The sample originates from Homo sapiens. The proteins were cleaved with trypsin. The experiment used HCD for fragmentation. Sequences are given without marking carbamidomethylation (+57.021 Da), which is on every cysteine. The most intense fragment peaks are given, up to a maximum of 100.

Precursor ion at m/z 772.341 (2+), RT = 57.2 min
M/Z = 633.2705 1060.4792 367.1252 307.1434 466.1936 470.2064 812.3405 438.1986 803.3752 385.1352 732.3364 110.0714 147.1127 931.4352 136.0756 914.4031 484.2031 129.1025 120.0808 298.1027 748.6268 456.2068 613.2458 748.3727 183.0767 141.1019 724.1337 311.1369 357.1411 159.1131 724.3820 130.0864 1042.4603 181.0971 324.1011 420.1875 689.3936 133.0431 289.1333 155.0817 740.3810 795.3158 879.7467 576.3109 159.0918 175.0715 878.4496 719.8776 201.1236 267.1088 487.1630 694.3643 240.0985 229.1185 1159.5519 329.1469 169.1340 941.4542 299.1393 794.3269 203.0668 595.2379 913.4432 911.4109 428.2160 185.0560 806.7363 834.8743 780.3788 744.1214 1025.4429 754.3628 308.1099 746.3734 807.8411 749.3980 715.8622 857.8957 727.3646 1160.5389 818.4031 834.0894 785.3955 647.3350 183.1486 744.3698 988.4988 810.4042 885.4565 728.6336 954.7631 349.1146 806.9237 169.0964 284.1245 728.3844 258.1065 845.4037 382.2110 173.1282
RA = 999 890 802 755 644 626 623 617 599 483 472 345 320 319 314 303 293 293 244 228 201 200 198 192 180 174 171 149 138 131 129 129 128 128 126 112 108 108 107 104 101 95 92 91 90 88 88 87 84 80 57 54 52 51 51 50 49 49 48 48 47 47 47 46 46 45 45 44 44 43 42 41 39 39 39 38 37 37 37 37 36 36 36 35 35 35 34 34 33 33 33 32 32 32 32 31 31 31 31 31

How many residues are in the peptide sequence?
Residues: 13.

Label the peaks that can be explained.
y4 = 633.2705; y8 = 1060.4792; b4-H2O = 367.1252; y2 = 307.1434; b5-H2O = 466.1936; y3 = 470.2064; b8 = 812.3405; y6 = 803.3752; b4 = 385.1352; y5 = 732.3364; y1 = 147.1127; y7 = 931.4352; Y immonium = 136.0756; y7-NH3 = 914.4031; b5 = 484.2031; y1-H2O = 129.1025; b3 = 298.1027; a5 = 456.2068; b6 = 613.2458; b2 = 183.0767; int(EQA-H2O) = 311.1369; a4 = 357.1411; y1-NH3 = 130.0864; y8-H2O = 1042.4603; int(YC) = 324.1011; C(cam) immonium = 133.0431; y2-H2O = 289.1333; a2 = 155.0817; b8-NH3 = 795.3158; int(DS-CO) = 175.0715; int(VE-CO) = 201.1236; int(YYC) = 487.1630; int(EQ-H2O) = 240.0985; int(VE) = 229.1185; y9 = 1159.5519; int(EQA) = 329.1469; b8-H2O = 794.3269; int(DS) = 203.0668; b6-H2O = 595.2379; b9 = 911.4109; int(VEQA) = 428.2160; int(DS-H2O) = 185.0560; int(EQ) = 258.1065

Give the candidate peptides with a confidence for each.
- [-17.0265]-QADSVEQAVYYCK (99%)

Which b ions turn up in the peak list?
b2, b3, b4, b5, b6, b8 and b9.

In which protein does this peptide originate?
Activity-dependent neuroprotector homeobox protein (ADNP, Q9H2P0), residues 156 to 168.

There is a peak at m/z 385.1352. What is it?
m/z 385.1352 = b4; the first 4 residues (QADS), charge 1+.